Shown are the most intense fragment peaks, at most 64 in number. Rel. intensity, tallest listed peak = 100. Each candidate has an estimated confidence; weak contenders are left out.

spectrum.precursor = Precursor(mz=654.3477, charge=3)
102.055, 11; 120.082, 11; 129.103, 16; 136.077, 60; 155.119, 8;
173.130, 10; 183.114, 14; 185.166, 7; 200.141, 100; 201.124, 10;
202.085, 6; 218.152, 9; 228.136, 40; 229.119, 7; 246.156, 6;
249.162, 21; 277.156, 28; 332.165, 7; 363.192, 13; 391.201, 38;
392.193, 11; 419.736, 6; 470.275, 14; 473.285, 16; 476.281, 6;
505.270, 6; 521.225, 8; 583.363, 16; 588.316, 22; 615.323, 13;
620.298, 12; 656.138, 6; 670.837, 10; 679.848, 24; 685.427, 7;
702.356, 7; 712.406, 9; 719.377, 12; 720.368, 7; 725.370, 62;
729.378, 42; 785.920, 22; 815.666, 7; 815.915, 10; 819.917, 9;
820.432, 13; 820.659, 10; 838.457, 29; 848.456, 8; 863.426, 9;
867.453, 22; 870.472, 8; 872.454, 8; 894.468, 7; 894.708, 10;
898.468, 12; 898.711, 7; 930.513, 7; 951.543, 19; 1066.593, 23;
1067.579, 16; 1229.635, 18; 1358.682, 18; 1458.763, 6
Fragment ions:
102.06: immonium E
136.08: immonium Y
200.14: a2
201.12: internal-VE-CO
228.14: b2
229.12: internal-VE
246.16: y2
249.16: internal-LY-CO
277.16: internal-LY
363.19: y6++
391.20: b3
419.74: y7++
473.29: y4
476.28: y8++
505.27: internal-YLVE
521.23: internal-EYDL
588.32: y5
615.32: y10++
670.84: y11-H2O++
679.85: y11++
720.37: y12-H2O++
725.37: y6
729.38: y12++
785.92: y13++
838.46: y7
867.45: y14++
951.54: y8
1229.64: y10
1358.68: y11
Possible identities: {"NLYLVEYDLIHDVQAR": 0.99}
Modifications: none; Mass error: +8.1 ppm; Intensity explained: 66%; Cleavages seen: 11 of 15; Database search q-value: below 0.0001; From protein: Histidine kinase (C3Y92_01650, A0A4P6HG38); Stretches of unproven order: N1-L2, Y7-D8, V13-Q14, A15-R16

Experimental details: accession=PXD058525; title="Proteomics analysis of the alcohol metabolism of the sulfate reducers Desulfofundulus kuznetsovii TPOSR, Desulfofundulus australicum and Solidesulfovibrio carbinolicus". Protease used: trypsin. Spectra from Orbitrap Exploris 480, fragmentation method HCD.